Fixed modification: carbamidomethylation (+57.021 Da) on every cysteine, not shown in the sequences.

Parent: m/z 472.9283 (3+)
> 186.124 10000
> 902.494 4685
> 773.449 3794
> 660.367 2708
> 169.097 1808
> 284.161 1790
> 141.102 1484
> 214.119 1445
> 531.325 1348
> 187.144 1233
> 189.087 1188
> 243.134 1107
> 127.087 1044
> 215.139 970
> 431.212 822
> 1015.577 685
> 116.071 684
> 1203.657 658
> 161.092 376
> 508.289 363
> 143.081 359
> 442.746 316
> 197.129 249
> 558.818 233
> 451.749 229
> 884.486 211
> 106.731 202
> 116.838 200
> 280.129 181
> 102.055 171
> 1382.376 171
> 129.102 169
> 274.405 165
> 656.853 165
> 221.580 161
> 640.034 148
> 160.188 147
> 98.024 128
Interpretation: NVSTIEIEIRKD (99%)
Modified residues: none
Chemical formula: C60H105N17O22
Monoisotopic mass: 1415.7620 Da
Precursor mass error: +0.7 ppm
Intensity explained: 78%
Bond coverage: 7 of 11
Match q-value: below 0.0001
Protein match: DNA/RNA-binding protein Alba (albA2, A0A060HN46)
Position in protein: 99-110
Taxon: Nitrososphaera viennensis
Order not shown by the fragments: N1-V2, I9-D12
Ion assignments: {"immonium E": 102.055, "int ST-CO": 161.092, "a2": 186.124, "int TI-CO": 187.144, "int ST": 189.087, "int TI-H2O": 197.129, "b2": 214.119, "int TI": 215.139, "int IE": 243.134, "int STIE": 431.212, "y7-H2O²⁺": 442.746, "y7²⁺": 451.749, "y8²⁺": 508.289, "y4": 531.325, "y9²⁺": 558.818, "y5": 660.367, "y6": 773.449, "y7-H2O": 884.486, "y7": 902.494, "y8": 1015.577, "y10": 1203.657}

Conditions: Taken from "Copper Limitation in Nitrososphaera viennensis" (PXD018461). The analysed material came from Nitrososphaera viennensis EN76. Sample conditions: strain: EN76; material: cells; treatment: copper limitation (TETA chelator); time: 13 days; extract: TRIzol protein extract. Proteolysis: trypsin. Instrument: Q Exactive Plus. Fragment m/z values are singly charged equivalents where a charge could be assigned, and as recorded otherwise.